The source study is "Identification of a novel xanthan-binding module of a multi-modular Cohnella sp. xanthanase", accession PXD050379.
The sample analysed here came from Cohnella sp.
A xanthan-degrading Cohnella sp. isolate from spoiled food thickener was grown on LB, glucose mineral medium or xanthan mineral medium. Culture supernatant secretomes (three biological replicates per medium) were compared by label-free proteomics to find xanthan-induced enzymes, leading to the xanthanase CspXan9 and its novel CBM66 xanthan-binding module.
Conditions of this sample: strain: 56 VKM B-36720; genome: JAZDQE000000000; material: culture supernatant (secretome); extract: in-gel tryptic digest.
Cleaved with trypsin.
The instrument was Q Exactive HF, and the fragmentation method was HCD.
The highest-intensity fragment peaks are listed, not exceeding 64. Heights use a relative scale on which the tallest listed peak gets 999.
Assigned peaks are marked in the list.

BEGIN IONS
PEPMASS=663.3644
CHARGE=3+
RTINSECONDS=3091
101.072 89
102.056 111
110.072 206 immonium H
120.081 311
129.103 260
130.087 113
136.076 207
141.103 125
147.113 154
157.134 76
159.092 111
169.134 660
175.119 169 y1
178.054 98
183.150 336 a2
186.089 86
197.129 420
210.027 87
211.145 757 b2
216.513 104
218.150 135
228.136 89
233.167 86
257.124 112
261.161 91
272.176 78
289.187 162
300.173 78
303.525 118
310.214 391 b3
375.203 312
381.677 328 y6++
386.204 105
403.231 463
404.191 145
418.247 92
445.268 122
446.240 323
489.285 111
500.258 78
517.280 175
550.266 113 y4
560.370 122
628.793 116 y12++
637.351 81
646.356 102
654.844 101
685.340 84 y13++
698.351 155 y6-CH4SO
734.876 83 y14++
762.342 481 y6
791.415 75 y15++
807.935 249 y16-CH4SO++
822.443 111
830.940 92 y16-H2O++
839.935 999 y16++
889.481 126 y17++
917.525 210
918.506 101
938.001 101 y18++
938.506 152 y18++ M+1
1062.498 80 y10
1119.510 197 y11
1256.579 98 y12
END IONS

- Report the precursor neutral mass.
  Subtract 1.00728 from the m/z and multiply the result by 3: 1987.071 Da.

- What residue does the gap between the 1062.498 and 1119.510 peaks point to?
  Subtraction gives 57.012, which matches the residue mass of glycine (G) (57.021).

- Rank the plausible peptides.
  IPVPIVLHGGSGVPDDM[+15.9949]IR (almost certain, 99%)

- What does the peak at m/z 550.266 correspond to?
  m/z 550.266 is due to y4, that is, the last 4 residues (DMIR), charge 1+.

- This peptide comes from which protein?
  Class II fructose-1,6-bisphosphate aldolase (fba, A0ABT6TRJ3, Cohnella hashimotonis), residues 201 to 219.

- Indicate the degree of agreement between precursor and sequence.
  m/z calculated: 663.3593. Resulting error: +7.7 ppm.

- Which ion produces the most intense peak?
  m/z 839.935 represents y16++, namely the last 16 residues (PIVLHGGSGVPDDMIR), charge 2+.